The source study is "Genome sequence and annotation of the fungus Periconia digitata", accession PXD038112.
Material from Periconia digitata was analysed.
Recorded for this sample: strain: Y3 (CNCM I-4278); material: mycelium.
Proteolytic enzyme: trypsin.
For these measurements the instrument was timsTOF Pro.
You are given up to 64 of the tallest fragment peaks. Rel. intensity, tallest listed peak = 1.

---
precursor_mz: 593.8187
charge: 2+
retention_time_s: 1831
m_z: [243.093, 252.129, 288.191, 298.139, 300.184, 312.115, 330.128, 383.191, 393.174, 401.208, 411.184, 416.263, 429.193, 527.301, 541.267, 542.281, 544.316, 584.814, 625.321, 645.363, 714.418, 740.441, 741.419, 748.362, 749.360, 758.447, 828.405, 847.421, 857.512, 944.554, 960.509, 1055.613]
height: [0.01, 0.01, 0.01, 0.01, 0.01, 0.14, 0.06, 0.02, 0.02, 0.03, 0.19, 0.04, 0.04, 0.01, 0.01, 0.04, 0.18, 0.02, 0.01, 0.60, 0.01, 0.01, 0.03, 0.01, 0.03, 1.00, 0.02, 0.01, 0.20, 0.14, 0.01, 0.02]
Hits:
- [Acetyl]-AESVITQGAIR: 99%
Modified residues: acetylation on the N-terminus
Chemical formula: C50H87N15O18
Intensity explained: 93%
Backbone bonds with an ion: 7 of 10
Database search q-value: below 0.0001
Peak labels: 758.447: y7; 645.363: y6; 857.512: y8; 411.184: b4-H2O; 544.316: y5; 312.115: b3-H2O; 944.554: y9; 330.128: b3; 429.193: b4; 416.263: y4; 542.281: b5; 741.419: y7-NH3; 828.405: b8; 584.814: prec-H2O^2; 740.441: y7-H2O; 243.093: b2; 625.321: b6-H2O; 527.301: y5-NH3